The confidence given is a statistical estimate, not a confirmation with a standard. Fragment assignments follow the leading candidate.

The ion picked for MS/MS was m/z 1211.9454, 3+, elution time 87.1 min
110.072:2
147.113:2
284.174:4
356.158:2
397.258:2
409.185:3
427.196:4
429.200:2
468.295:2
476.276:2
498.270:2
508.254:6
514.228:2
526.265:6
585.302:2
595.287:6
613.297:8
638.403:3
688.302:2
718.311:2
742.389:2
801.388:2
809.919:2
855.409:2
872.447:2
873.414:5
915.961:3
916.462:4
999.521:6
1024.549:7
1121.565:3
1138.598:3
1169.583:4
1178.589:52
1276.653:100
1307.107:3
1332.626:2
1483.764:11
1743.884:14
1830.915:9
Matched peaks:
ion	m/z
y1 +K	147.113
y2 +H	284.174
y3 +L	397.258
y4 +A	468.295
y6 +VA	638.403
y10	1024.549
y11 +N	1138.598
y14 +PTF	1483.764
y14^2	742.389
y16 +PY	1743.884
y16^2	872.447
y17 +S	1830.915
y17^2	915.961
y22^2	1121.565
y24^2 +GG	1178.589
y24-18^2	1169.583
immonium H	110.072
y17^2+i	916.462
Best hit: QEYVQTVKSSKGGPGSAVSPYPTFNPSSDVAALHK
Probability: 0.90
Bonds covered: 12 of 34 | Protein's organism: Homo sapiens | Order not shown by the fragments: Q1-K11, P14-V18, P20-Y21, P22-F24, P26-D29, V30-A31

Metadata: The sample comes from Homo sapiens. Sample details: material: saliva; clinical group: healthy. Acquired with HCD fragmentation.